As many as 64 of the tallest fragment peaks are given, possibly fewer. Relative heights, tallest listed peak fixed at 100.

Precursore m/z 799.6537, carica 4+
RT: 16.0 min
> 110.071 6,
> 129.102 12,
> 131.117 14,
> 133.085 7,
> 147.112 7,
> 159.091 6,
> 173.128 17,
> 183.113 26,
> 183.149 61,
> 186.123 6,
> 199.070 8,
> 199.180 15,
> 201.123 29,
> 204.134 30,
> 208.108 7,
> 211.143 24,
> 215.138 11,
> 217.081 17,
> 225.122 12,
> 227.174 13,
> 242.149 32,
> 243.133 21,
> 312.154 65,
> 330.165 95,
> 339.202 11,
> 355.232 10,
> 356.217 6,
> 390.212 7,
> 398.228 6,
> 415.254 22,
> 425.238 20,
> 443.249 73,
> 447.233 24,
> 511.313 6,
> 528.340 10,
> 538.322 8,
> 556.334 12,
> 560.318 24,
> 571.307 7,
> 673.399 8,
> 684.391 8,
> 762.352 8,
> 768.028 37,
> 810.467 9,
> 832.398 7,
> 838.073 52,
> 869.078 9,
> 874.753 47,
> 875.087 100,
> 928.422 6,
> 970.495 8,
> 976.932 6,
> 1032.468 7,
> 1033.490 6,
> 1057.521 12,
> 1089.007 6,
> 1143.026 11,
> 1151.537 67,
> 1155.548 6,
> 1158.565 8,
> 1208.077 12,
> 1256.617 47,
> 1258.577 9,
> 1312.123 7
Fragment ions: 147.112 is y1 +K | 204.134 is y2 +G | 390.212 is y3 +W | 447.233 is y4 +G | 560.318 is y5 +L | 673.399 is y6 +I | 810.467 is y7 +H | 970.495 is y8 +C(+57.02) | 1057.521 is y9 +S | 1158.565 is y10 +T | 1151.537 is y20^2+ | 768.028 is y20^3+ | 1208.077 is y21^2+ +L | 838.073 is y22^3+ +P | 201.123 is b2 +LS | 330.165 is b3 +E | 443.249 is b4 +L | 556.334 is b5 +I | 684.391 is b6 +Q | 129.102 is y1-H2O | 186.123 is y2-H2O | 1143.026 is y20-NH3^2+ | 1312.123 is y23-NH3^2+ | 183.113 is b2-H2O | 312.154 is b3-H2O | 425.238 is b4-H2O | 538.322 is b5-H2O | 173.128 is a2 | 415.254 is a4 | 528.340 is a5 | 183.149 is internal-PL-CO | 199.070 is internal-SE-H2O | 199.180 is internal-LI-CO | 211.143 is internal-PL | 215.138 is internal-EL-CO | 217.081 is internal-SE | 225.122 is internal-EL-H2O | 227.174 is internal-LI | 242.149 is internal-IQ | 243.133 is internal-EL | 339.202 is internal-IQP | 355.232 is internal-LIQ | 356.217 is internal-ELI | 110.071 is Imm-H | 159.091 is Imm-W
Possible identities:
* LSELIQPLPLERDC(+57.02)SANTTSC(+57.02)HILGWGK (0.99)
Modified residues: carbamidomethylation on C14 and carbamidomethylation on C21
Precursor error: +0.1 ppm
Matched intensity: 76%
Taxon: Homo sapiens
Precursor neutral mass: 3194.586 Da
Order not shown by the fragments: L1-S2, P9-T18

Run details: Species sampled: Homo sapiens. Protease for the digest: trypsin. The fragments were produced by HCD.